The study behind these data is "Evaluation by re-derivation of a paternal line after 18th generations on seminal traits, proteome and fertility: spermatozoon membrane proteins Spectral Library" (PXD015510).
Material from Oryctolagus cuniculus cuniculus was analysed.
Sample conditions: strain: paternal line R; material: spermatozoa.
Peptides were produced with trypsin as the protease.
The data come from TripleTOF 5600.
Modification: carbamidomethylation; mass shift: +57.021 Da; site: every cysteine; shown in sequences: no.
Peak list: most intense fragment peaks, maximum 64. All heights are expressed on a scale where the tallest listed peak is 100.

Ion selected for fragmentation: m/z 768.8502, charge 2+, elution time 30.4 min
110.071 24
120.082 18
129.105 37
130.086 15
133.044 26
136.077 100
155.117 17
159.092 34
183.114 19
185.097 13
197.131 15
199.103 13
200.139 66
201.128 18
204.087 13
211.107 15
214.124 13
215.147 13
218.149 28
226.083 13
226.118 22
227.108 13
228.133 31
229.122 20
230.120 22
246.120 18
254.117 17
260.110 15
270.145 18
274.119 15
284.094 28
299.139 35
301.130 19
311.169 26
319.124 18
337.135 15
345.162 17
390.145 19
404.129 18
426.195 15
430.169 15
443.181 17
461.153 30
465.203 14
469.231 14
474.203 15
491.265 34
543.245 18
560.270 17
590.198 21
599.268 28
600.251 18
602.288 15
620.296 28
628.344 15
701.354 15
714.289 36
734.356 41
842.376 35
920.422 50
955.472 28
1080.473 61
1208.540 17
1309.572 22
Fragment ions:
y2: 218.149
y4: 491.265
y5: 620.296
y6: 734.356
y7: 920.422
y8: 1080.473
y9: 1208.540
y10: 1309.572
b2: 228.133
y1-NH3: 130.086
y5-H2O: 602.288
b2-NH3: 211.107
b3-H2O: 311.169
b5-H2O: 599.268
b5-NH3: 600.251
a2: 200.139
CLA internal: 345.162
TQC internal: 390.145
ECLA internal: 474.203
immonium C(cam): 133.044
immonium W: 159.092
Peptide candidates:
#1 NLTQCWNECLAK (prob. 99%)
PTMs: only the fixed ones
Theoretical neutral mass: 1535.6861 Da
Precursor error: -0.2 ppm
Bonds covered: 8 of 11
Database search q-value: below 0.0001
Measured neutral mass: 1535.686 Da